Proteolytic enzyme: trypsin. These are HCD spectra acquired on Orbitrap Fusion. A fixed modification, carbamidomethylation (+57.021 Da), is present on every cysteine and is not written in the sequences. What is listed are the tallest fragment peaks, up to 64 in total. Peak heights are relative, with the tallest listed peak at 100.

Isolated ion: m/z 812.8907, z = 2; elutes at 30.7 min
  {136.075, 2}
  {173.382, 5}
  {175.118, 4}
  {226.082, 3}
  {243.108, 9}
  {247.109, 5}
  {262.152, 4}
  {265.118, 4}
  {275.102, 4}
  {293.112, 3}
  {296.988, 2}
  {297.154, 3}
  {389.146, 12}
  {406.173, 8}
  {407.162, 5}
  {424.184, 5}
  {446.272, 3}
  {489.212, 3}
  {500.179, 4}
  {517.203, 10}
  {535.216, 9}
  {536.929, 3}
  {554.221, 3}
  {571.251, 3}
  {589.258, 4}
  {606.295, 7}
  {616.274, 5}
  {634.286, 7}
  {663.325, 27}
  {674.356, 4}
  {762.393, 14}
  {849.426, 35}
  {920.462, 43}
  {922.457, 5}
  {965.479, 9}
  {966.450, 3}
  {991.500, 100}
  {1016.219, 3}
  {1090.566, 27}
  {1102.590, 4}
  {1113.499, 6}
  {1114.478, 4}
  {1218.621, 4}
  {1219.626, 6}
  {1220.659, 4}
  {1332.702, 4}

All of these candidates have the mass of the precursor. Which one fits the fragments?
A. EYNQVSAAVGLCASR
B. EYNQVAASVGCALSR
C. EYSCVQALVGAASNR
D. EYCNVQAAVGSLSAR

B, peptide EYNQVAASVGCALSR. Matches among the b and y ions: 12 for A, 15 for B, 3 for C and 3 for D.

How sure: secure, 99%
Explained peaks: 991.500 = y10+, 920.462 = y9+, 849.426 = y8+, 1090.566 = y11+, 663.325 = y6+, 762.393 = y7+, 389.146 = b3-H2O+, 517.203 = b4-H2O+, 243.108 = int. NQ, 535.216 = b4+, 406.173 = int. YNQ, 634.286 = b5+, 606.295 = y5+, 1219.626 = y12+ iso1, 407.162 = b3+, 616.274 = b5-H2O+, 1218.621 = y12+, 265.118 = a2+, 275.102 = b2-H2O+, 262.152 = y2+, 175.118 = y1+, 293.112 = b2+, 446.272 = y4+, 136.075 = imm. Y